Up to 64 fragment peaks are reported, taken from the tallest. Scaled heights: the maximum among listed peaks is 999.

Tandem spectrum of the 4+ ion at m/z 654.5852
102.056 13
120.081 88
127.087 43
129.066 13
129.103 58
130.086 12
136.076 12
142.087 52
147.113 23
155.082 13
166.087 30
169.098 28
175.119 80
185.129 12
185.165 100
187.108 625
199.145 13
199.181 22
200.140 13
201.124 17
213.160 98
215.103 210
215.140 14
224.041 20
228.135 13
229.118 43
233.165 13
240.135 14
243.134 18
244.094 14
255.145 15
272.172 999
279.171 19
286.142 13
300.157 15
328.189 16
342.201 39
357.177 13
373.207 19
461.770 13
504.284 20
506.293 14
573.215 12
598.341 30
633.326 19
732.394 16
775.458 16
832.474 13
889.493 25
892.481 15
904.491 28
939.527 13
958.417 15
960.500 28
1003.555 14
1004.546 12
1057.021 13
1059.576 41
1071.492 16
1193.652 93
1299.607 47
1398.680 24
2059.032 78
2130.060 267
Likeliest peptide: DVAGADEEKQELVEVVEFLKDPR (high)
Molecular formula: C114H183N29O41 | Calculated mass: 2614.3126 Da | Share of listed intensity explained: 67% | Bonds covered: 7 of 22 | Protein: ATP-dependent zinc metalloprotease FtsH (ftsH, P37476)
Assignments:
y2: 272.172
a2: 187.108
b2: 215.103
int LV-CO: 185.165
int LV: 213.160
imm. F: 120.081
y1: 175.119
int VE: 229.118
int ELV: 342.201
y7: 904.491
int FLKD: 504.284
int EL: 243.134
int VE-CO: 201.124
int VEV: 328.189
y6: 775.458
y2-NH3: 255.145
int GAD: 244.094
int EL-CO: 215.140
y8: 1003.555
b3: 286.142
int VAG: 228.135
imm. E: 102.056
int VV: 199.145
int AG: 129.066

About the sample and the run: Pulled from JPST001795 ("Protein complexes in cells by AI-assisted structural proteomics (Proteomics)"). Species of origin: Bacillus subtilis subsp. subtilis str. 168. In-cell crosslinking mass spectrometry (DSSO crosslinker) and co-fractionation mass spectrometry were combined to identify protein–protein interactions in Bacillus subtilis 168. The interactions were then modelled with AlphaFold-Multimer. A whole-cell label-free proteome of untreated cells was used to estimate protein abundance. Proteolytic enzyme: trypsin. Data acquired on Q Exactive.